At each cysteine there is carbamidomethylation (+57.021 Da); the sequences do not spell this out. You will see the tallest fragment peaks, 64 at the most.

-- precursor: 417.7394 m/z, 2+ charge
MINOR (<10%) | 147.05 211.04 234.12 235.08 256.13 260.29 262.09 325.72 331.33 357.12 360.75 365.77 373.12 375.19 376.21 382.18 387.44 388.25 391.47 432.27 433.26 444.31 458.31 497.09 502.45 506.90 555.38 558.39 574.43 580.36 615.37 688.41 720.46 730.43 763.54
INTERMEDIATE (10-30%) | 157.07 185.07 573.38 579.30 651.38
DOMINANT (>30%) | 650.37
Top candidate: ALAFGLDK, probability 0.99
Modifications: none
Monoisotopic mass: 833.4647 Da
Intensity explained: 83%
Bonds covered: 7 of 7
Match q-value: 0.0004
Protein's organism: Mesomycoplasma hyopneumoniae
Measured neutral mass: 833.464 Da
Fragment assignments:
147.05,y1
157.07,a2
185.07,b2
256.13,b3
262.09,y2
325.72,y6²⁺
357.12,y3-H2O
375.19,y3
376.21,y3 13C
382.18,y7²⁺
432.27,y4
433.26,y4 13C
555.38,b6-H2O
573.38,b6
574.43,b6 13C
579.30,y5
580.36,y5 13C
650.37,y6
651.38,y6 13C

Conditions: The study covers Mesomycoplasma hyopneumoniae 232 and Mycoplasma feriruminatoris. Washed cell pellets lysed in urea or SDS (FASP) buffer, reduced, alkylated, digested with Lys-C then trypsin, C18 desalted; nanoLC C18 120 min gradient on LTQ-Orbitrap Velos Pro, positive DDA top-20 CID. Conditions of this sample: strain: 232; material: cells; medium: Hayflick medium without glucose with 0.5% sodium pyruvate; time: 48 h growth. The peptides result from digestion with trypsin. Spectra were recorded on LTQ Orbitrap Velos using CID fragmentation. Fragment m/z values are accurate only to about 0.5.